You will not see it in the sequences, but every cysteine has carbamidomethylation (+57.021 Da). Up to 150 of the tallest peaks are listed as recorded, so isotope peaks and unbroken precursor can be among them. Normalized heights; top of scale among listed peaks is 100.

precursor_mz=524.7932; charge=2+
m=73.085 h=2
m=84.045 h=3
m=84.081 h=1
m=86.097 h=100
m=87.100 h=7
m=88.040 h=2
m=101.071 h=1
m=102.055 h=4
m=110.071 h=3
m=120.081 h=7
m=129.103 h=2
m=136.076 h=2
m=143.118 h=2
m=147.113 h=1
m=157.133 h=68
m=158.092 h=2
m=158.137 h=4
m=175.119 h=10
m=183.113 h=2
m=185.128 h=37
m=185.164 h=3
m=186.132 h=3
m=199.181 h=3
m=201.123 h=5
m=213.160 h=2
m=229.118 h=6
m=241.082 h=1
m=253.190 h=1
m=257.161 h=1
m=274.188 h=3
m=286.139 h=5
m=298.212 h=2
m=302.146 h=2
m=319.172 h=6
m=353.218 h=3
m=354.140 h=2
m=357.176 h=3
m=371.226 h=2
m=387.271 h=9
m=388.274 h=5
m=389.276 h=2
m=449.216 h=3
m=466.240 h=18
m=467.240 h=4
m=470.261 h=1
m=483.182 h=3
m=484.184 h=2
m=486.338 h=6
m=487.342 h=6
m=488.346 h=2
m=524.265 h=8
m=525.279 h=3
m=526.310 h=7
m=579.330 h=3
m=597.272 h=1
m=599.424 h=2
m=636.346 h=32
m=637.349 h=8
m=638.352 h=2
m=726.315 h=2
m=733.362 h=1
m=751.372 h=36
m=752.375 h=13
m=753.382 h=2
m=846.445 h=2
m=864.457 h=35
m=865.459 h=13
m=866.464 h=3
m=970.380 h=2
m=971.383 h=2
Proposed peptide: AIIDGIFGSR, 99%
PTMs: none
Calculated mass: 1047.5713 Da
Share of listed intensity explained: 80%
Bonds covered: 7 of 9
Protein's organism: Giardia intestinalis
Precursor neutral mass: 1047.572 Da
Order not shown by the fragments: A1-I2, G8-S9
Peak identities:
| m/z | ion |
|---|---|
| 86.097 | Imm-L/I |
| 87.100 | Imm-L/I 13C |
| 88.040 | Imm-D |
| 120.081 | Imm-F |
| 157.133 | a2 |
| 158.092 | y1-NH3 |
| 158.137 | a2 13C |
| 175.119 | y1 |
| 185.128 | b2 |
| 186.132 | b2 13C |
| 201.123 | internal ID-CO |
| 229.118 | internal ID |
| 286.139 | internal IDG |
| 298.212 | b3 |
| 302.146 | y3-NH3 |
| 319.172 | y3 |
| 449.216 | y4-NH3 |
| 466.240 | y4 |
| 467.240 | y4 13C |
| 470.261 | b5 |
| 579.330 | y5 |
| 636.346 | y6 |
| 637.349 | y6 13C |
| 638.352 | y6 13C2 |
| 733.362 | y7-H2O |
| 751.372 | y7 |
| 752.375 | y7 13C |
| 753.382 | y7 13C2 |
| 846.445 | y8-H2O |
| 864.457 | y8 |
| 865.459 | y8 13C |
| 866.464 | y8 13C2 |
Another precursor seems to contribute: DTHELEEDLVLVR/3 at m/z 523.27, with y2 274.188, b3 354.140, y3 387.271, b4 483.182, y4 486.338, y5 599.424

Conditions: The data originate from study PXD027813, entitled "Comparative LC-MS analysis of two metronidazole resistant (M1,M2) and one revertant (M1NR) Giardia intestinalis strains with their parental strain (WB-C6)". Organism: Giardia lamblia ATCC 50803. Conditions of this sample: material: trophozoite cells; medium: TYI-S-33; strain: WB-C6; genotype: parental, metronidazole sensitive. The peptides come from proteins digested with trypsin. Which instrument and fragmentation? Q Exactive Plus and HCD.